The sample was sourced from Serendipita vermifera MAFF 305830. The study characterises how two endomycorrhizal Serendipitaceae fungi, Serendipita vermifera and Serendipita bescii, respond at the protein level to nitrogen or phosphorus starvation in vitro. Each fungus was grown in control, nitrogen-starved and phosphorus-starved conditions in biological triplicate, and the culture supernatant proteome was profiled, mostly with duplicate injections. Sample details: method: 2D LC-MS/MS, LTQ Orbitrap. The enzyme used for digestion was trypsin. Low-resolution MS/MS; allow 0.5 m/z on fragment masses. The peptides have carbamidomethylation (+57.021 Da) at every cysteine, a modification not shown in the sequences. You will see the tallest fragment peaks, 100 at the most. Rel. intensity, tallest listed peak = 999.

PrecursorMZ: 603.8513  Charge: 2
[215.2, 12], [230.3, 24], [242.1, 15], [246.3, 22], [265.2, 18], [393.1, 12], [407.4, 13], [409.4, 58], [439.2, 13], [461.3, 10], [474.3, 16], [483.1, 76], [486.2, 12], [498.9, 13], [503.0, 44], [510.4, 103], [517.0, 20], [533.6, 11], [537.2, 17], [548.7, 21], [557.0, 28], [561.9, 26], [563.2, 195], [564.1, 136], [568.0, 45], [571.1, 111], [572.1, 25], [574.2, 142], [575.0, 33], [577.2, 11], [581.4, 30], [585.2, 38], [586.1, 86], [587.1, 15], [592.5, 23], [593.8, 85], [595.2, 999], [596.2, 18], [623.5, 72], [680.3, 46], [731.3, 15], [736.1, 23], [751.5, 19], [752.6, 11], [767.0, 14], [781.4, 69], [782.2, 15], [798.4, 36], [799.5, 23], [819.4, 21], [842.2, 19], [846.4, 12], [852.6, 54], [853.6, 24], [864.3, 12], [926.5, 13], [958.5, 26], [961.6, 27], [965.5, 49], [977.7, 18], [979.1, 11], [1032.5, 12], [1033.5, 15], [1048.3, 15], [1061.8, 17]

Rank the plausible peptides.
QIITQITYAR
How sure: very strong, 99%

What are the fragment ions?
y2 = 246.3, y3 = 409.4, y4 = 510.4, prec-H2O++ = 595.2, y5 = 623.5, b7-NH3 = 781.4, b7 = 798.4, b7 iso1 = 799.5, y7 = 852.6, y7 iso1 = 853.6, b8 = 961.6

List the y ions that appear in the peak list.
y2, y3, y4, y5 and y7.

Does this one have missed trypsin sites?
No missed sites.